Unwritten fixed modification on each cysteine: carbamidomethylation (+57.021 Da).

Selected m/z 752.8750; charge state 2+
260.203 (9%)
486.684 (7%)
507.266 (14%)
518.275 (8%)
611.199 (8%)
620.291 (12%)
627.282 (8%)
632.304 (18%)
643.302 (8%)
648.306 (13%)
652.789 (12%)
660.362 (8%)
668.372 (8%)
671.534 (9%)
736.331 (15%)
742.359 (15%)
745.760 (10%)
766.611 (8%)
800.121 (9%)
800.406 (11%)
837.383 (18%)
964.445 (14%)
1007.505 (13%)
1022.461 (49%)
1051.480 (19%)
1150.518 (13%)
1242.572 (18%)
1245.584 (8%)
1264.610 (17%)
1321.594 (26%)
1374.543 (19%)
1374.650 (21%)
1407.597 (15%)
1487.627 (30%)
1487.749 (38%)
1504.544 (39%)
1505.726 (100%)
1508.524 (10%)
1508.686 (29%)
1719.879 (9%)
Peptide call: LQIQGQTNDANFR - 99%
Calculated mass: 1503.7430 Da | Share of listed intensity explained: 20% | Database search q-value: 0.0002 | Source protein: Kidney mitochondrial carrier protein 1 (Slc25a30, Q9CR58) | Residues: 33-45 | Measured neutral mass: 1503.735 Da
Ions assigned: 507.27 [y4], 736.33 [y6], 837.38 [y7], 1022.46 [y9], 1150.52 [y10], 632.30 [y11^2], 668.37 [b6], 1245.58 [y11-H2O]

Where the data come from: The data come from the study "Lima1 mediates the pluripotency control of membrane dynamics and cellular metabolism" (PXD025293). The sample was sourced from Mus musculus. The sample: treatment: proximity-dependent biotinylation of Lima1 interactors; extract: anti-biotin antibody enrichment of biotinylated peptides. For digestion, trypsin was used. Instrument for these spectra: timsTOF Pro. Fragment peaks have been charge-reduced to 1+ wherever their charge could be determined.